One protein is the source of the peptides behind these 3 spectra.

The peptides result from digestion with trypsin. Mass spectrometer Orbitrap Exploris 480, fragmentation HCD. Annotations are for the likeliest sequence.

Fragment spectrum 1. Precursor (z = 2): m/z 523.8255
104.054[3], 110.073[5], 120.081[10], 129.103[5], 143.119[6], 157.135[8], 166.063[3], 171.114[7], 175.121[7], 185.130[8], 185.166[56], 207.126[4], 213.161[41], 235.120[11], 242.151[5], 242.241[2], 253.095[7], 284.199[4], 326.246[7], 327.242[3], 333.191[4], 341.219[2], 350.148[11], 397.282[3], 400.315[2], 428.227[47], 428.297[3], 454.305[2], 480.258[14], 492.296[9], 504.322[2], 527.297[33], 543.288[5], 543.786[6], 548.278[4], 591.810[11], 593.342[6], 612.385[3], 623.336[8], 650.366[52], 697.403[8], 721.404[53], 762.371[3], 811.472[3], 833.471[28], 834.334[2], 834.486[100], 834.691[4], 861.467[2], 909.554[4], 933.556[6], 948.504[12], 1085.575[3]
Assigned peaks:
m/z 175.121: y1
m/z 333.191: y3
m/z 480.258: y4
m/z 593.342: y5
m/z 650.366: y6
m/z 721.404: y7
m/z 834.486: y8
m/z 933.556: y9
m/z 213.161: b2
m/z 326.246: b3
m/z 397.282: b4
m/z 454.305: b5
m/z 185.166: a2
m/z 143.119: int. GL-CO
m/z 157.135: int. LA-CO
m/z 171.114: int. GL
m/z 185.130: int. LA
m/z 242.151: int. LAG
m/z 284.199: int. VLA
m/z 341.219: int. VLAG
m/z 120.081: imm(F)
Possible sequences:
#1 LVLAGLFSAR (99%)
Probably mixed in: RGVDVLGIVPHDPIMFAVR [z=4] - b4 428.227, y4 492.296, b5 527.297, y5 623.336, b7 697.403, y7 833.471, b9 909.554, y8 948.504

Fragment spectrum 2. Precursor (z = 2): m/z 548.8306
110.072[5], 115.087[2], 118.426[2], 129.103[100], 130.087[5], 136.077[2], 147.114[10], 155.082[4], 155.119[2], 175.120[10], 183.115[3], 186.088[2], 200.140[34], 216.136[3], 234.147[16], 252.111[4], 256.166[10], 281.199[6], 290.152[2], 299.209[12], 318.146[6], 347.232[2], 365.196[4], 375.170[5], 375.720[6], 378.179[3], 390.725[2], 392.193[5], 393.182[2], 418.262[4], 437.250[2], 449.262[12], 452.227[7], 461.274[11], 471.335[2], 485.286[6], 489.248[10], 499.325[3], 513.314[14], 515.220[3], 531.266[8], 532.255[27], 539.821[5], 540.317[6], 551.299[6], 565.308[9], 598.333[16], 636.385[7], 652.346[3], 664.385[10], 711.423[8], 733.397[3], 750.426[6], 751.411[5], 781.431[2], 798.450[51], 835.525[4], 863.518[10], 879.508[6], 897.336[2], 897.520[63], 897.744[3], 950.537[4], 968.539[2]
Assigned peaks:
m/z 147.114: y1
m/z 234.147: y2
m/z 347.232: y3
m/z 461.274: y4
m/z 598.333: y5
m/z 711.423: y6
m/z 798.450: y7
m/z 897.520: y8
m/z 449.262: y8(2+)
m/z 513.314: y9(2+)
m/z 200.140: b2
m/z 299.209: b3
m/z 499.325: b5
m/z 636.385: b6
m/z 750.426: b7
m/z 375.720: b7(2+)
m/z 863.518: b8
m/z 950.537: b9
m/z 129.103: y1-H2O
m/z 130.087: y1-NH3
m/z 216.136: y2-H2O
m/z 781.431: y7-NH3
m/z 390.725: y7-H2O(2+)
m/z 879.508: y8-H2O
m/z 183.115: b2-NH3
m/z 281.199: b3-H2O
m/z 733.397: b7-NH3
m/z 539.821: precursor-H2O(2+)
m/z 540.317: precursor-NH3(2+)
m/z 252.111: int. HN
m/z 365.196: int. LHN
m/z 437.250: int. VSLH
m/z 452.227: int. SLHN
m/z 110.072: imm(H)
Possible sequences:
#1 AKVSLHNISK (99%)

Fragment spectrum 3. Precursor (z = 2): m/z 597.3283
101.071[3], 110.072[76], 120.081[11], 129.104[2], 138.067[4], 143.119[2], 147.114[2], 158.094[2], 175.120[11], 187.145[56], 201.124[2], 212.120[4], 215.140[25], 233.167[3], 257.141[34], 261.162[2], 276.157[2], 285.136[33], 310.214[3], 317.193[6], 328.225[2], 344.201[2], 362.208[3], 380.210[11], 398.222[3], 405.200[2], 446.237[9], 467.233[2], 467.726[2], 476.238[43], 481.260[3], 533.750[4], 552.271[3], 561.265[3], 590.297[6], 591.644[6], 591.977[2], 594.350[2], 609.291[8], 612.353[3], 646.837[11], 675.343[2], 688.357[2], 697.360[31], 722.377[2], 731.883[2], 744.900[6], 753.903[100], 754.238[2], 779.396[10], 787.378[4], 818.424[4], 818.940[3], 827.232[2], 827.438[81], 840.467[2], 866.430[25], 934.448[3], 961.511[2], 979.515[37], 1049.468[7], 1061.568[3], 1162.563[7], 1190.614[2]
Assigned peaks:
m/z 147.114: y1
m/z 276.157: y2
m/z 405.200: y3
m/z 552.271: y4
m/z 609.291: y5
m/z 722.377: y6
m/z 779.396: y7
m/z 866.430: y8
m/z 979.515: y9
m/z 215.140: b2
m/z 328.225: b3
m/z 129.104: y1-H2O
m/z 961.511: y9-H2O
m/z 481.260: y9-H2O(2+)
m/z 310.214: b3-H2O
m/z 187.145: a2
m/z 120.081: imm(F)
Possible sequences:
#1 TILSGLGFEEK (99%)
Probably mixed in: HFLTILDFSRDEAAR [z=3] - y1 175.120, b2 285.136, y3 317.193, b3 398.222, y4 446.237, y5 561.265, b5 612.353, b7 840.467

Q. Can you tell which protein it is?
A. ABC transporter ATP-binding protein (C3Y92_13575, A0A4P6HLX5, Solidesulfovibrio carbinolicus).

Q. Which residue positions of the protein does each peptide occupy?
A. AKVSLHNISK (2-11), TILSGLGFEEK (138-148), LVLAGLFSAR (455-464).

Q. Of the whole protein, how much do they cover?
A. 31 of 666 residues covered (5%).